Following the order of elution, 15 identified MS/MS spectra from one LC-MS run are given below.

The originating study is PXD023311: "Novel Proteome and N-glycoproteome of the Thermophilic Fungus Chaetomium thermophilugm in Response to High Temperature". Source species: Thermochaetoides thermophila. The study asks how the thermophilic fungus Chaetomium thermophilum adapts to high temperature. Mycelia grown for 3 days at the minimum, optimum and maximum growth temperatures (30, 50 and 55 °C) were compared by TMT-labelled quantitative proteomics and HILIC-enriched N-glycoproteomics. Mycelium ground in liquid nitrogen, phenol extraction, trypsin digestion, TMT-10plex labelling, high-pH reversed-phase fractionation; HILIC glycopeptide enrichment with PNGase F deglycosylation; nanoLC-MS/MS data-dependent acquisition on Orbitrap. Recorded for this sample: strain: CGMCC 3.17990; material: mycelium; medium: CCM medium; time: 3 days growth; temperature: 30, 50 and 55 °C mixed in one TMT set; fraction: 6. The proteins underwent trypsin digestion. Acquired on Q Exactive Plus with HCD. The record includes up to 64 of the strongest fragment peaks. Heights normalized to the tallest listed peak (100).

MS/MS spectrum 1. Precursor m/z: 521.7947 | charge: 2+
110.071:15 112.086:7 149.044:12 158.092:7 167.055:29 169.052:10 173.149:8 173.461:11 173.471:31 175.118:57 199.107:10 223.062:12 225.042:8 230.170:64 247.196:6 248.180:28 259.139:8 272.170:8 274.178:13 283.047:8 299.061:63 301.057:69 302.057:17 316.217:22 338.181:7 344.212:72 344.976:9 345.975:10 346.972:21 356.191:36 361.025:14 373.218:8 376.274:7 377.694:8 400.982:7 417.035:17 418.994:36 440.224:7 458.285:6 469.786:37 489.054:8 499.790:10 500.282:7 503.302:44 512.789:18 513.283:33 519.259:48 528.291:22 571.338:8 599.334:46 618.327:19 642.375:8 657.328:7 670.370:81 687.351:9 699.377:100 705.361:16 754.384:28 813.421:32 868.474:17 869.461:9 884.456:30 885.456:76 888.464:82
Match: (+229.16)-NPSAAPTR
Est. probability: 98%
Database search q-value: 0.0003
Fragment matches: y7 = 699.377; b5 = 670.370; b1 = 344.212; intact tag = 230.170; y1 = 175.118; b4 = 599.334; y3-17 = 356.191; precursor-17^2+ = 513.283; b3 = 528.291; a1 = 316.217; precursor-18^2+ = 512.789; b7 = 868.474; y3 = 373.218; a5 = 642.375; a4 = 571.338; y2-17 = 259.139; y1-17 = 158.092; Imm-R-17 = 112.086

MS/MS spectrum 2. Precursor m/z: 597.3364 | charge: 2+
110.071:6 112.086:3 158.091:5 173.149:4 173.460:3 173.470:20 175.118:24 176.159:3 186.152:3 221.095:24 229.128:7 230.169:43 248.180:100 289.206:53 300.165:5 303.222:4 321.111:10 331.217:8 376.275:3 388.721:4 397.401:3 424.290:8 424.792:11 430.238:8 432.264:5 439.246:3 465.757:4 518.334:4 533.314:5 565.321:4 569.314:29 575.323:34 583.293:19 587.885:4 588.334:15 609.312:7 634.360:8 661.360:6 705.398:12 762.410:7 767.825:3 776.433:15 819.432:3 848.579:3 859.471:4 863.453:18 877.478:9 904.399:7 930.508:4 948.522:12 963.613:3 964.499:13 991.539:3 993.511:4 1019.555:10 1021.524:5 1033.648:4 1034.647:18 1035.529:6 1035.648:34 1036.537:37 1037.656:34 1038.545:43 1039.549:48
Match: (+229.16)-TTTTAATAAR
Est. probability: 99%
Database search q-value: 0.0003
Fragment matches: intact tag = 230.169; y1 = 175.118; y9 = 863.453; precursor-18^2+ = 588.334; b6 = 776.433; b5 = 705.398; b8 = 948.522; b9 = 1019.555; b7 = 877.478; b4 = 634.360; b1 = 331.217; y2-17 = 229.128; y8 = 762.410; y7 = 661.360; b3 = 533.314; y1-17 = 158.091; b2 = 432.264; y3-17 = 300.165; a1 = 303.222; b7-18 = 859.471; b8-18 = 930.508; Imm-R-17 = 112.086

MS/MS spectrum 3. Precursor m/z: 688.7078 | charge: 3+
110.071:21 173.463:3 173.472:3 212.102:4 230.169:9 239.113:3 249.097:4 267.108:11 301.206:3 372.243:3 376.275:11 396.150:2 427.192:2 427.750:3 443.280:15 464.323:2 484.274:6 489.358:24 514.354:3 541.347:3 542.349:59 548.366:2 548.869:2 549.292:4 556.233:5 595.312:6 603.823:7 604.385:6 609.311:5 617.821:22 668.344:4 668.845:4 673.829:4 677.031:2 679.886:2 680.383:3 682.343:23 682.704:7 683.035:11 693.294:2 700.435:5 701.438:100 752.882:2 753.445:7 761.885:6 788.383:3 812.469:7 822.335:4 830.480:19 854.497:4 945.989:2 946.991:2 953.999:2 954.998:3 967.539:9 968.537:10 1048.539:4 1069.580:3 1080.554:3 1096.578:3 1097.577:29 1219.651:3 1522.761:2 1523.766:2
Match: (+229.16)-AAAVPNTNEHEPDLK(+229.16)
Est. probability: 99%
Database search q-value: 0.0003
Fragment matches: y4 = 701.438; b4 = 542.349; b9 = 1097.577; y2 = 489.358; b11^2+ = 682.343; b10^2+ = 617.821; Imm-H = 110.071; y5 = 830.480; b3 = 443.280; precursor-17^3+ = 683.035; int. EH = 267.108; y1 = 376.275; b8 = 968.537; y6 = 967.539; intact tag = 230.169; y5-18 = 812.469; b6 = 753.445; precursor-18^3+ = 682.704; y6^2+ = 484.274; y11^2+ = 761.885; y3 = 604.385; int. PNTNE = 556.233; b10-17^2+ = 609.311; b7 = 854.497; b11-17^2+ = 673.829; int. PN = 212.102; int. EH-18 = 249.097; b1 = 301.206; a4 = 514.354; b2 = 372.243; b9-17 = 1080.554; int. EH-28 = 239.113; b13^2+ = 788.383; y7 = 1096.578; a9 = 1069.580; int. PNTNEH = 693.294; int. EHE = 396.150; y11 isotope = 1523.766; int. PNTN = 427.192; y11-18^2+ = 752.882; y11 = 1522.761

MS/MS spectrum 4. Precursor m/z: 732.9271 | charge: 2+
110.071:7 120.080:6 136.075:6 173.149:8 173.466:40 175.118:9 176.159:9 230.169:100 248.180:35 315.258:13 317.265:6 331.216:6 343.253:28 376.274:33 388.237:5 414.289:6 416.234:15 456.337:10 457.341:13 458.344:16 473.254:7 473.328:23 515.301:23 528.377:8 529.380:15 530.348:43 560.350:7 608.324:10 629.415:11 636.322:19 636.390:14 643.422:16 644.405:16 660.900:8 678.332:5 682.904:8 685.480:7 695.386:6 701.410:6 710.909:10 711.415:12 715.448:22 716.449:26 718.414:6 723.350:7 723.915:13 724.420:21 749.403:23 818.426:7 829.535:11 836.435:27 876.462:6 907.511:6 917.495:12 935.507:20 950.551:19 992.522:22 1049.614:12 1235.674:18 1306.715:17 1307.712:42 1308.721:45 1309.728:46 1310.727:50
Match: (+229.16)-GEGYISVGPK(+229.16)
Est. probability: 99%
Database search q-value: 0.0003
Fragment matches: intact tag = 230.169; y3 = 530.348; y1 = 376.274; b6 = 836.435; y5 = 716.449; y2 = 473.328; b5 = 749.403; b8 = 992.522; precursor-17^2+ = 724.420; b7 = 935.507; b4 = 636.322; b2 = 416.234; precursor-18^2+ = 723.915; y8 = 1049.614; b7-18 = 917.495; y6 = 829.535; y4 = 629.415; a4 = 608.324; b6-18 = 818.426; b3 = 473.254; a7 = 907.511; Imm-Y = 136.075; a2 = 388.237

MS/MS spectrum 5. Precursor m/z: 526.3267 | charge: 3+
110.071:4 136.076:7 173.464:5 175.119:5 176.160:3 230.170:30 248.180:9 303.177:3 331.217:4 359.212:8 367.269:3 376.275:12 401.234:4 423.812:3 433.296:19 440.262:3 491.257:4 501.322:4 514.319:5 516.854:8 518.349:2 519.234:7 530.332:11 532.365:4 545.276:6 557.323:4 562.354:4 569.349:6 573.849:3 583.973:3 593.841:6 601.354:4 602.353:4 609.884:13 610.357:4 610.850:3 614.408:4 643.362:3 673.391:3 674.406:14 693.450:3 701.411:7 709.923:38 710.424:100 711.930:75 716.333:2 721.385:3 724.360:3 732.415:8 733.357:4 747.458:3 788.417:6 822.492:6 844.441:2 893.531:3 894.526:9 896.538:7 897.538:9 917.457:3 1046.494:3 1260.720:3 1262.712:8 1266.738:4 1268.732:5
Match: (+229.16)-EGEWLK(+229.16)K(+229.16)
Est. probability: 90%
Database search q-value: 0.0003
Fragment matches: intact tag = 230.170; y6^2+ = 609.884; y1 = 376.275; b1 = 359.212; y4^2+ = 516.854; b3 = 545.276; a1 = 331.217; b6^2+ = 601.354; y3^2+ = 423.812; y2^2+ = 367.269; b5 = 844.441

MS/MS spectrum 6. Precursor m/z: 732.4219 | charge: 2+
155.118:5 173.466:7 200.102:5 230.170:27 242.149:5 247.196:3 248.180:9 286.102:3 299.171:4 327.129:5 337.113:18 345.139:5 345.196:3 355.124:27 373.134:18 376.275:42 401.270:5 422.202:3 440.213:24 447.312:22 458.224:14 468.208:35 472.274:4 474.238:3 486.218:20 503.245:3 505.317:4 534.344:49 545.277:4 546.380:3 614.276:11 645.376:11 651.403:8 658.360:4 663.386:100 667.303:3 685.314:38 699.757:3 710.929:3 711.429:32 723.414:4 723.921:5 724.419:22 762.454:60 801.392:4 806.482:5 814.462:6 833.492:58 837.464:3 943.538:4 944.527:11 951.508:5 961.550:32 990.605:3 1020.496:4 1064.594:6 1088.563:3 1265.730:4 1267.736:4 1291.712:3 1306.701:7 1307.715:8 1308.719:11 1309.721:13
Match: (+229.16)-DEALSTIEK(+229.16)
Est. probability: 90%
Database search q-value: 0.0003
Fragment matches: y1 = 376.275; intact tag = 230.170; precursor-18^2+ isotope = 723.921; y5 = 806.482; b4 = 658.360; precursor-18^2+ = 723.414; b3 = 545.277; y2 = 505.317; b1 = 345.196; b2 = 474.238; b8 = 1088.563; y7 = 990.605

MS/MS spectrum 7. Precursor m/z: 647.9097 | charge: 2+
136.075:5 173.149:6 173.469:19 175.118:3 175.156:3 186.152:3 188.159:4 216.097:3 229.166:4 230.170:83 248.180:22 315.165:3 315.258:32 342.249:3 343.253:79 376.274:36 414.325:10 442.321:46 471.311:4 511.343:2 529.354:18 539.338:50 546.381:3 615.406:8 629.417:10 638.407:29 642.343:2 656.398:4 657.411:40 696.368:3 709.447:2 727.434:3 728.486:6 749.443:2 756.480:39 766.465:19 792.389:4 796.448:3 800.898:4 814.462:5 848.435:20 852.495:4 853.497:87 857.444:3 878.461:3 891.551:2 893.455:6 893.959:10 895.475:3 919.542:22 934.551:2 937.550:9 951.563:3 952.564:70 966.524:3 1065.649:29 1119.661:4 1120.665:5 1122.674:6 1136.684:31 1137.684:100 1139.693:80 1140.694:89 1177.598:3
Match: (+229.16)-LVSQVYK(+229.16)
Est. probability: 99%
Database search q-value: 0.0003
Fragment matches: y5 = 853.497; intact tag = 230.170; b1 = 343.253; y6 = 952.564; y2 = 539.338; b2 = 442.321; b4 = 657.411; b5 = 756.480; y1 = 376.274; a1 = 315.258; y3 = 638.407; b6 = 919.542; y4 = 766.465; b3 = 529.354; a4 = 629.417; a2 = 414.325; a5 = 728.486; Imm-Y = 136.075; int. SQ = 216.097; int. VSQ = 315.165; y6-18 = 934.551; b3-18 = 511.343; a6 = 891.551; y4-17 = 749.443

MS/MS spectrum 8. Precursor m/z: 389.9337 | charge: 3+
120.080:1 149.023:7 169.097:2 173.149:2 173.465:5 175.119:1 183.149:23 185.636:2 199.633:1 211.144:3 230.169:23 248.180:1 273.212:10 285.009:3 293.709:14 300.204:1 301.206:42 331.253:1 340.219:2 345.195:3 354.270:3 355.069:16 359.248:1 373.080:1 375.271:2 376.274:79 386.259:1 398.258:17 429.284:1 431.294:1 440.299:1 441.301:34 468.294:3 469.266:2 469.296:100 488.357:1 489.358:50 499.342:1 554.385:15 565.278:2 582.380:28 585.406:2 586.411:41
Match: (+229.16)-APALPIK(+229.16)
Est. probability: 99%
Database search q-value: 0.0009
Fragment matches: b3 = 469.296; y1 = 376.274; y2 = 489.358; b1 = 301.206; y3 = 586.411; a3 = 441.301; b4 = 582.380; int. LP-28 = 183.149; intact tag = 230.169; b2 = 398.258; a4 = 554.385; y3^2+ = 293.709; a1 = 273.212; int. LP = 211.144; int. PA = 169.097; y1-17 = 359.248

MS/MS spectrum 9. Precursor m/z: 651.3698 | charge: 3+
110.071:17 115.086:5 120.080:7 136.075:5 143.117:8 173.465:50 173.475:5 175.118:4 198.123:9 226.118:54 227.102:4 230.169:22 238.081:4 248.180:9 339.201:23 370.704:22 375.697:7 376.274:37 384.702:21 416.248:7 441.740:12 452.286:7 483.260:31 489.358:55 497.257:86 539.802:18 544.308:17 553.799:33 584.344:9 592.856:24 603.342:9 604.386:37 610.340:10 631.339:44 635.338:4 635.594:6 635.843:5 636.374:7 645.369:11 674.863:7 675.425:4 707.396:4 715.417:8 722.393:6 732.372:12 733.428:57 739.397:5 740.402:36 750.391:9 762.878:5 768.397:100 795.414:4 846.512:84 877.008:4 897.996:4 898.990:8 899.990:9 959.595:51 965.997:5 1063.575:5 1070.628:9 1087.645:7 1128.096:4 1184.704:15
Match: (+229.16)-WQSHPQILEDLK(+229.16)
Est. probability: 99%
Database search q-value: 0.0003
Fragment matches: b4 = 768.397; b6^2+ = 497.257; y5 = 846.512; y4 = 733.428; y2 = 489.358; int. PQ = 226.118; y6 = 959.595; b3 = 631.339; y1 = 376.274; y3 = 604.386; a4 = 740.402; b7^2+ = 553.799; y8^2+ = 592.856; int. PQI = 339.201; intact tag = 230.169; b4^2+ = 384.702; Imm-H = 110.071; b2 = 544.308; y8 = 1184.704; b10^2+ = 732.372; precursor-18^3+ = 645.369; b8^2+ = 610.340; b4-18 = 750.391; a3 = 603.342; int. PQ-28 = 198.123; y8-17^2+ = 584.344; y7-17 = 1070.628; y4-18 = 715.417; b1 = 416.248; int. PQIL = 452.286; b9^2+ = 674.863; y7 = 1087.645; b4-18^2+ = 375.697

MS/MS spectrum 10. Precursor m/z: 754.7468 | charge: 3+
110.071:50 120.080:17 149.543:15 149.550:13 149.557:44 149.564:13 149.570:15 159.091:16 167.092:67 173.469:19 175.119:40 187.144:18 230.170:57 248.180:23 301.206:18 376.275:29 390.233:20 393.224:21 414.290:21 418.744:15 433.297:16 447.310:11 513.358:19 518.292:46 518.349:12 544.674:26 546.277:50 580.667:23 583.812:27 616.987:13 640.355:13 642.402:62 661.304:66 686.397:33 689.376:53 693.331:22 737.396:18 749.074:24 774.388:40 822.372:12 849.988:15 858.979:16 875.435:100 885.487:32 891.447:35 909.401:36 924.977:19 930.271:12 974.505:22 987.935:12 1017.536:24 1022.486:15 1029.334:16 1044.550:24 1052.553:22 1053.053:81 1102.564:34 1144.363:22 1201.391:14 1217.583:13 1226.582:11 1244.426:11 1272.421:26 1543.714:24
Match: (+229.16)-AIELNDK(+229.16)EPTFWANR
Est. probability: 90%
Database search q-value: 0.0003
Fragment matches: intact tag = 230.170; y9^2+ = 689.376; y4 = 546.277; y1 = 175.119; y7 = 891.447; b8^2+ = 686.397; b6 = 885.487; b14^2+ = 1044.550; precursor-17^3+ = 749.074; b2 = 414.290; y13^2+ = 924.977; b1 = 301.206; Imm-F = 120.080; b11^2+ = 858.979; Imm-W = 159.091; y13^3+ = 616.987

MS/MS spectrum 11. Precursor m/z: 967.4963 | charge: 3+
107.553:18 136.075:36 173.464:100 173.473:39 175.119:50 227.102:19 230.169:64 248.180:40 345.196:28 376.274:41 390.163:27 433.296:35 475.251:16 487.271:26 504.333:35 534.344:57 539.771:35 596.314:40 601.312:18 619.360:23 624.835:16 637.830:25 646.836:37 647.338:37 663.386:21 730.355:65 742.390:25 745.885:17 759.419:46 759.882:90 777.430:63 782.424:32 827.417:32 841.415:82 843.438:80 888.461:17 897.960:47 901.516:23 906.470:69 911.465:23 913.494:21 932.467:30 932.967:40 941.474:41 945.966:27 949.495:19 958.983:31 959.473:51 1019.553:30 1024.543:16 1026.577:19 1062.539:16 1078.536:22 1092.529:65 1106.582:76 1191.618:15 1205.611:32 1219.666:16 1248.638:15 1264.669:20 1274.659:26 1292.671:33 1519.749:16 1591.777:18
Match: (+229.16)-RDYGVEELTPEYISIENETGK(+229.16)
Est. probability: 98%
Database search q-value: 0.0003
Fragment matches: b11^2+ = 759.882; b12^2+ = 841.415; y8 = 1106.582; y6 = 906.470; intact tag = 230.169; y5 = 777.430; y3 = 534.344; b13^2+ = 897.960; y5-18 = 759.419; y1 = 376.274; b14^2+ = 941.474; b8^2+ = 596.314; b14-17^2+ = 932.967; b3-17 = 647.338; b9^2+ = 646.836; Imm-Y = 136.075; y2 = 433.296; b7^2+ = 539.771; b9 = 1292.671; y7 = 1019.553; b6-17 = 932.467; int. PEY = 390.163; b9-18 = 1274.659; b9-18^2+ = 637.830; b7 = 1078.536; y4 = 663.386; a9 = 1264.669; b6 = 949.495; int. PE = 227.102; y6-18 = 888.461; b16^2+ = 1062.539; y9 = 1219.666; b6^2+ = 475.251; b8 = 1191.618

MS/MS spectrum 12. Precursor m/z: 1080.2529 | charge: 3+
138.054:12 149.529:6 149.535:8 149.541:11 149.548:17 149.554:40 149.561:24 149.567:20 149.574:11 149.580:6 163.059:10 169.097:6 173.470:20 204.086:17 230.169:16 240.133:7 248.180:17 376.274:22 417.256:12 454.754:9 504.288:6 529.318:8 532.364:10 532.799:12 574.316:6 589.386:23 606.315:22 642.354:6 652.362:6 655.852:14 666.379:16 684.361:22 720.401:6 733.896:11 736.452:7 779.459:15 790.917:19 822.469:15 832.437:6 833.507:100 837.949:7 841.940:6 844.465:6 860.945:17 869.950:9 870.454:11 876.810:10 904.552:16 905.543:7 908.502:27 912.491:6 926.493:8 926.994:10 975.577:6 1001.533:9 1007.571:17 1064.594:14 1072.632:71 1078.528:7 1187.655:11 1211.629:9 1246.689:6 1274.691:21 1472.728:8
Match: (+229.16)-VAEHLEVGM(+15.99)VGVNTGLISDPAAPFGGVK(+229.16)
Est. probability: 99%
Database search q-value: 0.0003
Fragment matches: y6 = 833.507; y9 = 1072.632; b6 = 908.502; y4 = 589.386; b9^2+ = 606.315; b11^2+ = 684.361; y1 = 376.274; y11 = 1274.691; b13^2+ = 790.917; b7 = 1007.571; b15-18^2+ = 860.945; y7 = 904.552; b4 = 666.379; intact tag = 230.169; b5 = 779.459; b10^2+ = 655.852; b8 = 1064.594; b8^2+ = 532.799; y6^2+ = 417.256; y10 = 1187.655; b12^2+ = 733.896; b15^2+ isotope = 870.454; y3 = 532.364; b16^2+ isotope = 926.994; b6^2+ = 454.754; b15^2+ = 869.950; b9 = 1211.629; b3 = 529.318; b16^2+ = 926.493; int. PAA = 240.133; y5 = 736.452; int. PA = 169.097; b14-18^2+ = 832.437; b7^2+ = 504.288; b10-64 = 1246.689; y8 = 975.577

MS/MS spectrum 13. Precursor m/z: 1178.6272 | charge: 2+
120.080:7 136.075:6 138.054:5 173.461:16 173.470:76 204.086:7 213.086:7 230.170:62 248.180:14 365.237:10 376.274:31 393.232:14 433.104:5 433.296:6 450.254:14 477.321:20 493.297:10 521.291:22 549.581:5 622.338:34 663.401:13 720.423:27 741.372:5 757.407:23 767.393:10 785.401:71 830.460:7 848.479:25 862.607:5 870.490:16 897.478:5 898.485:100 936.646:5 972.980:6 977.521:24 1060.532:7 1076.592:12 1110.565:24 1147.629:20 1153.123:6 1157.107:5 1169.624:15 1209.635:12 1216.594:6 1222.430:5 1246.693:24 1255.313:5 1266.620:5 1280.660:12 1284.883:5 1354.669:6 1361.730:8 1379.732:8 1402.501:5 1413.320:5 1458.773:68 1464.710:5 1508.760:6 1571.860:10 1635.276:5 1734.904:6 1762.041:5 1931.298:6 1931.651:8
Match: (+229.16)-YGATYLPDVAVEQGWTK(+229.16)
Est. probability: 99%
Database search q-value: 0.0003
Fragment matches: b6 = 898.485; b5 = 785.401; y11 = 1458.773; intact tag = 230.170; b4 = 622.338; y1 = 376.274; y4 = 720.423; y5 = 848.479; y9 = 1246.693; b8 = 1110.565; y6 = 977.521; a5 = 757.407; b3 = 521.291; y8 = 1147.629; y2 = 477.321; a6 = 870.490; precursor-18^2+ = 1169.624; b1 = 393.232; b2 = 450.254; y3 = 663.401; b9 = 1209.635; b10 = 1280.660; y7 = 1076.592; b5-18 = 767.393; a1 = 365.237; y12 = 1571.860; a3 = 493.297; y10 = 1361.730; b11 = 1379.732; int. PD = 213.086; Imm-Y = 136.075

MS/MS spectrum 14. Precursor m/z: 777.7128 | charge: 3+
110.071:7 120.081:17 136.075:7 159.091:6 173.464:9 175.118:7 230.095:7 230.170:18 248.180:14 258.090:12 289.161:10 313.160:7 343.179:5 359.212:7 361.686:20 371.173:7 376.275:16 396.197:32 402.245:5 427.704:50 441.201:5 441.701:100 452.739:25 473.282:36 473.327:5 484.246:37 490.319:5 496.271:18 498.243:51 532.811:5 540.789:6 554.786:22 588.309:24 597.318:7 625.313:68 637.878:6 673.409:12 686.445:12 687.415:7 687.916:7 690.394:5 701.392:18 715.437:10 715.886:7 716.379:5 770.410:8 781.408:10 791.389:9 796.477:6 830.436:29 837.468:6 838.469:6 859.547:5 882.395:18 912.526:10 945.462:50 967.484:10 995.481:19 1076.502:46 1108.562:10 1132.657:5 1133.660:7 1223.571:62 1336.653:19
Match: (+229.16)-EHEPC(+57.02)IIFMDEIDAIGGR
Est. probability: 99%
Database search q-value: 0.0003
Fragment matches: b5^2+ = 441.701; b3 = 625.313; y11 = 1223.571; b6^2+ = 498.243; y9 = 945.462; y10 = 1076.502; y5 = 473.282; y8 = 830.436; y6 = 588.309; b7^2+ = 554.786; b4^2+ = 361.686; y12 = 1336.653; b6 = 995.481; b2 = 496.271; y7 = 701.392; b5 = 882.395; intact tag = 230.170; Imm-F = 120.081; int. PC(+57.02) = 258.090; a6 = 967.484; y3 = 289.161; b7 = 1108.562; y1 = 175.118; b3^2+ = 313.160; Imm-H = 110.071; int. PC(+57.02)-28 = 230.095; a3 = 597.318; int. PC(+57.02)I = 371.173; b1 = 359.212; y4 = 402.245

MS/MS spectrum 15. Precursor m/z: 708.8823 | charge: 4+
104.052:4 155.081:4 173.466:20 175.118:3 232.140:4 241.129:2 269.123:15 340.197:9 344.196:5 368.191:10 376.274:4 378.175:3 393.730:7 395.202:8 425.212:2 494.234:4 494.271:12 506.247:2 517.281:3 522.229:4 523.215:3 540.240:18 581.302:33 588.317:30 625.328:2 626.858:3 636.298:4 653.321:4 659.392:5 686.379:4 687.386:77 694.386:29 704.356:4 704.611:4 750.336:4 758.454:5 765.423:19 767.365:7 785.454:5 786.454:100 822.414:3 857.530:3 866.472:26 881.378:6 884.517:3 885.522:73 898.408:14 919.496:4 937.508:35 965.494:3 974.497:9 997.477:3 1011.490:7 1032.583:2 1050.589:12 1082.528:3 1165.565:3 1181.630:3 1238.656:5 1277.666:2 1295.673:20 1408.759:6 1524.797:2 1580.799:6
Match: (+229.16)-EGTAVVVPGNVGDIGGMIATALSVYGR
Est. probability: 99%
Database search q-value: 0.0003
Fragment matches: b6 = 786.454; b5 = 687.386; b7 = 885.522; y9 = 937.508; y5 = 581.302; b4 = 588.317; y6 = 694.386; y8 = 866.472; y13 = 1295.673; y7 = 765.423; int. PGNVGD = 540.240; int. PGN = 269.123; y10 = 1050.589; y4 = 494.271; int. VPGN = 368.191; y20^2+ = 974.497; y3 = 395.202; y16 = 1580.799; y14 = 1408.759; a5 = 659.392; y12 = 1238.656; a6 = 758.454; y2 = 232.140; int. PG = 155.081; y9-18 = 919.496; Imm-M = 104.052; a7 = 857.530; b3 = 517.281; y1 = 175.118; y20-18^2+ = 965.494; y3-17 = 378.175; y11 = 1181.630; int. PGNVG = 425.212; y10-18 = 1032.583; y13-18 = 1277.666